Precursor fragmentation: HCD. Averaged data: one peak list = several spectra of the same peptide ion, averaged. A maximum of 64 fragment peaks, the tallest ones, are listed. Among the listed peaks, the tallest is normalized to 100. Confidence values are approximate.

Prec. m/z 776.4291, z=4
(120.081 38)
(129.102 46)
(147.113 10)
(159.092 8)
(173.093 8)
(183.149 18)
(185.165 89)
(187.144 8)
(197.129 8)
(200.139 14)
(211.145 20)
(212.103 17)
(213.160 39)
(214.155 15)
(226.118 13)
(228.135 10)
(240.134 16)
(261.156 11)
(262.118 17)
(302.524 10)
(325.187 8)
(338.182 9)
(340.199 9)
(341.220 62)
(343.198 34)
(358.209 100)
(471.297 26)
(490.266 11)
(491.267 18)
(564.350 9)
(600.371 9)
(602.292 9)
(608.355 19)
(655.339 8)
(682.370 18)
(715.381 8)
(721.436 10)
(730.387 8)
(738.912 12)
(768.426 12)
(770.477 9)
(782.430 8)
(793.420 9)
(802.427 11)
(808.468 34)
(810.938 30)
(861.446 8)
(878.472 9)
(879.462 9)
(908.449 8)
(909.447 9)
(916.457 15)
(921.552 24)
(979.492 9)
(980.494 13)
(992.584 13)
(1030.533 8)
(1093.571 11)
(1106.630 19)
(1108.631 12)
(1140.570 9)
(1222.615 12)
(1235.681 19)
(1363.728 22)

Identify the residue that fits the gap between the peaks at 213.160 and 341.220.
Peak-to-peak difference 128.060; matches glutamine (Q), residue mass 128.059.

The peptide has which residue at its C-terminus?
Lysine (K)

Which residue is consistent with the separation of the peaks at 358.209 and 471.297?
The step is 113.088; leucine or isoleucine (L/I) has residue mass 113.084 and matches it.

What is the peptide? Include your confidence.
VIQLGEKPGSVFNIGSLGAENALSLHLPNK (prob. 99%)

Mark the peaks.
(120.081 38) imm F
(129.102 46) y1-H2O
(147.113 10) y1
(159.092 8) ?
(173.093 8) ?
(183.149 18) internal-LP-CO
(185.165 89) a2
(187.144 8) ?
(197.129 8) ?
(200.139 14) internal-NI-CO
(211.145 20) internal-LP
(212.103 17) internal-PN
(213.160 39) b2
(214.155 15) ?
(226.118 13) ?
(228.135 10) internal-NI
(240.134 16) ?
(261.156 11) y2
(262.118 17) internal-FN
(302.524 10) ?
(325.187 8) internal-LPN
(338.182 9) internal-SLH
(340.199 9) y3-H2O
(341.220 62) b3
(343.198 34) ?
(358.209 100) y3
(471.297 26) y4
(490.266 11) ?
(491.267 18) ?
(564.350 9) ?
(600.371 9) ?
(602.292 9) internal-PGSVFN
(608.355 19) y5
(655.339 8) ?
(682.370 18) y13(2+)
(715.381 8) ?
(721.436 10) y6
(730.387 8) ?
(738.912 12) y14(2+)
(768.426 12) ?
(770.477 9) ?
(782.430 8) y15(2+)
(793.420 9) ?
(802.427 11) y16-NH3(2+)
(808.468 34) y7
(810.938 30) y16(2+)
(861.446 8) ?
(878.472 9) ?
(879.462 9) ?
(908.449 8) ?
(909.447 9) ?
(916.457 15) ?
(921.552 24) y8
(979.492 9) ?
(980.494 13) ?
(992.584 13) y9
(1030.533 8) ?
(1093.571 11) ?
(1106.630 19) y10
(1108.631 12) b11
(1140.570 9) ?
(1222.615 12) ?
(1235.681 19) y11
(1363.728 22) y13

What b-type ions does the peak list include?
b2, b3 and b11.